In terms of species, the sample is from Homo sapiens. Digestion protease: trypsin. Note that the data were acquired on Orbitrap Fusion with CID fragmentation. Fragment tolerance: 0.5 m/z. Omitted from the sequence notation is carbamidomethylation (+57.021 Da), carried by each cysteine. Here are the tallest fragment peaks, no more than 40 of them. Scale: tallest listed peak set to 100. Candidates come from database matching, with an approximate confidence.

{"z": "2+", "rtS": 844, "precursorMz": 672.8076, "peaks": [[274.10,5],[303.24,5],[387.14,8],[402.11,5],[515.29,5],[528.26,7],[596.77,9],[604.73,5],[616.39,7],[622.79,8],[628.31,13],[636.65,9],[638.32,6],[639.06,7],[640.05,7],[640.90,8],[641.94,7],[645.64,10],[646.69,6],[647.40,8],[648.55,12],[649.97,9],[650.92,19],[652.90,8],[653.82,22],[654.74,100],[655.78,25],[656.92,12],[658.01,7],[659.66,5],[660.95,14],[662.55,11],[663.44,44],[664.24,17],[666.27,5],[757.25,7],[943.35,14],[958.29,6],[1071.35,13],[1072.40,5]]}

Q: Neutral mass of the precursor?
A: 1343.601 Da, from (m/z − 1.00728) × 2.

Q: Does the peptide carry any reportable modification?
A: Yes, report a heavy SILAC label on R11.

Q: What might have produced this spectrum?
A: LCQGEELQSDR[Label:13C(6)15N(4)]
Certainty: very strong

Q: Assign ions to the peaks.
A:
387.14 → y3
515.29 → y4
628.31 → y5
757.25 → y6
943.35 → y8
1071.35 → y9
616.39 → y10^2
274.10 → b2
402.11 → b3
958.29 → b8
663.44 → prec-H2O^2
1072.40 → y9+i

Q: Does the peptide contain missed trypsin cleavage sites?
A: Zero.

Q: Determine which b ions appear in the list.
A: b2, b3 and b8.

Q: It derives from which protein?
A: BTB/POZ domain-containing protein KCTD17 (KCTD17, Q8N5Z5), residues 53 to 63.

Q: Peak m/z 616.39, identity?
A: You are looking at y10^2 at m/z 616.39, which corresponds to the last 10 residues (CQGEELQSDR), charge 2+.